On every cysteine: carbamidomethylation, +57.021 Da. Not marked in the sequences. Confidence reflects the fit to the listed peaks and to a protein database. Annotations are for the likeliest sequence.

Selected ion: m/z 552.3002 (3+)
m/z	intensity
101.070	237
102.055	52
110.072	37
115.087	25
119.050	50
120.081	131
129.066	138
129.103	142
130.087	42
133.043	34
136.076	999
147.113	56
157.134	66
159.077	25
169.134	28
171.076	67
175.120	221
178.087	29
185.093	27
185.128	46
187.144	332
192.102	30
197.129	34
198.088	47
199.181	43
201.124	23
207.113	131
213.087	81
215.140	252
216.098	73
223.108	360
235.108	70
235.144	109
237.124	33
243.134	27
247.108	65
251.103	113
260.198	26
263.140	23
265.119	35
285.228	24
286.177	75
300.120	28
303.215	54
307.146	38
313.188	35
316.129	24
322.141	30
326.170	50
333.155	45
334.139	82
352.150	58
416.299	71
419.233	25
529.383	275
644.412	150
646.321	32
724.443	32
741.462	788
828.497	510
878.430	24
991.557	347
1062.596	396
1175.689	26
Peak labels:
175.120 → y1 +R
303.215 → y2 +K
416.299 → y3 +L
529.383 → y4 +L
644.412 → y5 +D
741.462 → y6 +P
828.497 → y7 +S
991.557 → y8 +Y
1062.596 → y9 +A
1175.689 → y10 +L
129.066 → b2 +GA
216.098 → b3 +S
724.443 → y6-NH3
198.088 → b3-H2O
646.321 → b7-H2O
101.070 → a2
157.134 → int LA-CO
159.077 → int AS
185.093 → int SP
185.128 → int LA
187.144 → int TL-CO
197.129 → int TL-H2O
207.113 → int AY-CO
213.087 → int PD
215.140 → int TL
223.108 → int SY-CO
235.108 → int AY
237.124 → int YT-CO
247.108 → int YT-H2O
251.103 → int SY
265.119 → int YT
286.177 → int TLA
300.120 → int SPD
322.141 → int ASY
326.170 → int PDL
334.139 → int SYT-H2O
352.150 → int SYT
136.076 → imm. Y
Putative peptide: GASYTLAYSPDLLKR
Conf.: 99%
Next best: none
Modifications: none | Molecular formula: C75H119N19O23 | Theoretical neutral mass: 1653.8726 Da | Precursor error: +3.7 ppm | Matched intensity: 84% | Bond coverage: 12 of 14 | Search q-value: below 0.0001 | Source protein: DUF5940 domain-containing protein (HMPREF9195_01244, A0AA87TGM3) | Observed mass: 1653.879 Da | Residues the ladder does not order: G1-A2, Y4-T5

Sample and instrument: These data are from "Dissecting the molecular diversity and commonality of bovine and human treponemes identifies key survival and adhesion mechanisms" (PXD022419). Experimental condition: material: cell pellet. Protein digestion was performed with trypsin. MS instrument: Q Exactive.